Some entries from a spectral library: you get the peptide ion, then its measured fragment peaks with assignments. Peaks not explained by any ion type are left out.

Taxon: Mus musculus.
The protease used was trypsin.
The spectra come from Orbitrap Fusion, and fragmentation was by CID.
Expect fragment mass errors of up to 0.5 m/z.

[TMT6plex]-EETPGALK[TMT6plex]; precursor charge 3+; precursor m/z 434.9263
1) 376.3:999 <y1>
2) 377.3:365 <y1 isotope>
3) 408.0:270 <b6^2>
4) 464.7:424 <b7^2>
5) 489.5:541 <y2>
6) 797.5:106 <y6-H2O>
7) 814.6:117 <b6>
8) 815.6:117 <y6>
Probability: 0.90

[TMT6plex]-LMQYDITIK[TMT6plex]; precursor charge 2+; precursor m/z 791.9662
1) 315.3:96 <a1>
2) 343.3:330 <b1>
3) 376.4:537 <y1>
4) 446.5:30 <a2>
5) 474.4:275 <b2>
6) 489.4:204 <y2>
7) 574.5:29 <a3>
8) 590.5:364 <y3>
9) 602.5:367 <b3>
10) 703.5:941 <y4>
11) 704.5:83 <y4 isotope>
12) 765.6:262 <b4>
13) 783.2:137 <precursor-H2O^2>
14) 818.5:264 <y5>
15) 880.6:999 <b5>
16) 881.6:43 <b5 isotope>
17) 965.7:21 <a6>
18) 981.6:272 <y6>
19) 982.4:58 <y6 isotope>
20) 993.6:262 <b6>
21) 994.6:26 <b6 isotope>
22) 1076.7:53 <b7-H2O>
23) 1091.7:60 <y7-H2O>
24) 1092.8:50 <y7-H2O isotope>
25) 1094.7:281 <b7>
26) 1109.9:249 <y7>
27) 1189.9:167 <b8-H2O>
28) 1207.9:193 <b8>
29) 1208.9:31 <b8 isotope>
30) 1240.8:336 <y8>
31) 1241.8:49 <y8 isotope>
Probability: 0.99

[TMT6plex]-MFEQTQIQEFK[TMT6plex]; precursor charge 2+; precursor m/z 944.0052
1) 333.3:162 <a1>
2) 361.3:320 <b1>
3) 376.4:400 <y1>
4) 505.4:72 <y2-H2O>
5) 508.4:282 <b2>
6) 523.5:680 <y2>
7) 609.4:72 <a3>
8) 637.5:612 <b3>
9) 652.4:494 <y3>
10) 762.8:76 <y4-H2O>
11) 763.6:151 <y4-NH3>
12) 765.5:558 <b4>
13) 780.5:739 <y4>
14) 849.5:83 <b5-NH3>
15) 866.6:513 <b5>
16) 893.6:342 <y5>
17) 935.2:999 <precursor-H2O^2>
18) 976.6:93 <b6-H2O>
19) 994.6:611 <b6>
20) 995.7:93 <b6 isotope>
21) 1004.7:269 <y6-NH3>
22) 1021.6:276 <y6>
23) 1107.7:684 <b7>
24) 1108.7:135 <b7 isotope>
25) 1122.8:489 <y7>
26) 1207.8:74 <a8>
27) 1235.8:514 <b8>
28) 1250.9:515 <y8>
29) 1364.9:703 <b9>
30) 1365.9:128 <b9 isotope>
31) 1380.0:340 <y9>
32) 1494.9:77 <b10-NH3>
33) 1511.9:353 <b10>
34) 1527.0:561 <y10>
Probability: 0.99